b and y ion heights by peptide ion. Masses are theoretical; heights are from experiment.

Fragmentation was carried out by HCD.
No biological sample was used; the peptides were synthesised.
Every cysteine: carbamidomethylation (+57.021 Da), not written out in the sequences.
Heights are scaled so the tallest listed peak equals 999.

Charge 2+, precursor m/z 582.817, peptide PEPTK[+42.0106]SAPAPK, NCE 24
227.103	310	b2
244.166	90	y2
412.255	40	y4
421.243	10	y8^2
469.769	999	y9^2
483.293	20	y5
534.290	20	y10^2
570.325	40	y6
595.309	10	b5
682.341	10	b6
740.430	30	y7
753.378	20	b7
841.478	20	y8
921.468	50	b9
938.531	559	y9
1067.573	20	y10

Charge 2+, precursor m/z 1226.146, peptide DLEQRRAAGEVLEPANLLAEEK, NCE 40
147.113	206	y1
229.118	113	b2
276.155	309	y2
358.161	72	b3
405.198	165	y3
476.235	598	y4
486.219	31	b4
589.319	350	y5
613.318	134	b11^2
642.321	124	b5
669.860	165	b12^2
702.403	124	y6
734.381	876	b13^2
756.401	155	y14^2
782.908	124	b14^2
798.422	62	b6
816.446	82	y7
818.426	268	b15^2
827.438	51	y16^2
875.448	999	b16^2
887.483	62	y8
931.990	299	b17^2
983.539	124	y18^2
984.536	433	y9
988.532	268	b18^2
997.517	62	b9
1024.050	113	b19^2
1047.569	196	y19^2
1088.572	206	b20^2
1113.579	41	y10
1126.560	62	b10
1153.093	93	b21^2
1168.632	350	y21^2
1225.628	41	b11
1226.663	515	y11

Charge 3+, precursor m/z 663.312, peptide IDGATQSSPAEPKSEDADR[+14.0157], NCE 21
189.135	30	y1
229.118	240	b2
286.140	100	b3
357.177	210	b4
375.199	20	y3
458.225	70	b5
466.228	230	y8^2
530.749	20	y9^2
586.283	90	b6
614.794	190	y11^2
658.310	380	y12^2
673.315	30	b7
701.826	679	y13^2
706.300	10	y6
760.347	30	b8
765.855	519	y14^2
807.368	30	b16^2
816.379	999	y15^2
851.898	100	y16^2
880.408	669	y17^2
931.448	20	y8
937.922	370	y18^2
1057.480	50	b11

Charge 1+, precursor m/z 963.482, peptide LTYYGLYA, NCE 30
215.139	302	b2
253.118	999	y2
378.202	509	b3
586.287	151	y5
598.287	735	b5
711.371	245	b6

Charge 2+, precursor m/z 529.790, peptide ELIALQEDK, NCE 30
147.113	90	y1
243.134	340	b2
262.140	90	y2
316.666	10	y5^2
352.185	20	y6^2
356.218	50	b3
391.182	90	y3
408.727	90	y7^2
427.255	30	b4
519.241	260	y4
632.325	480	y5
703.362	999	y6
816.446	519	y7
929.530	20	y8

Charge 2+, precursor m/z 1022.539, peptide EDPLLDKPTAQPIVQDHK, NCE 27
284.172	149	y2
342.130	64	b3
399.199	21	y3
455.214	85	b4
527.257	42	y4
568.298	85	b5
617.333	21	y11^2
626.326	64	y5
681.380	128	y12^2
683.325	42	b6
738.894	21	y13^2
795.436	85	y14^2
836.462	191	y7
900.504	999	y16^2
949.486	85	b17^2
958.018	42	y17^2
964.521	64	y8
1035.558	21	y9
1208.616	42	b11
1233.659	510	y11
1361.754	85	y12
1476.781	128	y13
1517.821	21	b14
1589.865	21	y14
1645.880	21	b15
1760.906	106	b16